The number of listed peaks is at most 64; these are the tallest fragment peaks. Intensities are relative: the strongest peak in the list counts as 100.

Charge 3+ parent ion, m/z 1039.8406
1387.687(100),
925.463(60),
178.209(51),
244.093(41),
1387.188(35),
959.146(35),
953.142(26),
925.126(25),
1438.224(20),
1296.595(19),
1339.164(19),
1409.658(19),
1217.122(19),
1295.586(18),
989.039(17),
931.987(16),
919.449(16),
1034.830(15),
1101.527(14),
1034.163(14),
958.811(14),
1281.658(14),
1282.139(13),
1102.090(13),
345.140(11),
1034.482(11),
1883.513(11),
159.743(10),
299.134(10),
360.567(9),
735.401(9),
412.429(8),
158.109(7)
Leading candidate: DQTPDENDQVIVK[+114.0429]IIGHFYASQMAQR (prob. 0.60)
Peak assignments: y23++ iso1 at 1387.687; y23+++ iso1 at 925.463; b2 at 244.093; y23++ at 1387.188; y24+++ iso1 at 959.146; y23+++ at 925.126; y11 iso1 at 1296.595; y11 at 1295.586; y15++ at 931.987; prec-NH3+++ at 1034.163; y24+++ at 958.811; y18++ at 1102.090; b3 at 345.140

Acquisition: Biological source: Homo sapiens. Sample conditions: strain: HEK293T; material: cells; genotype: mysterin RING finger mutant (H4014N) overexpression; extract: K-ε-GG ubiquitin remnant peptide enrichment. The proteins underwent trypsin digestion. Fragmentation by HCD; spectra measured on Orbitrap Fusion Lumos.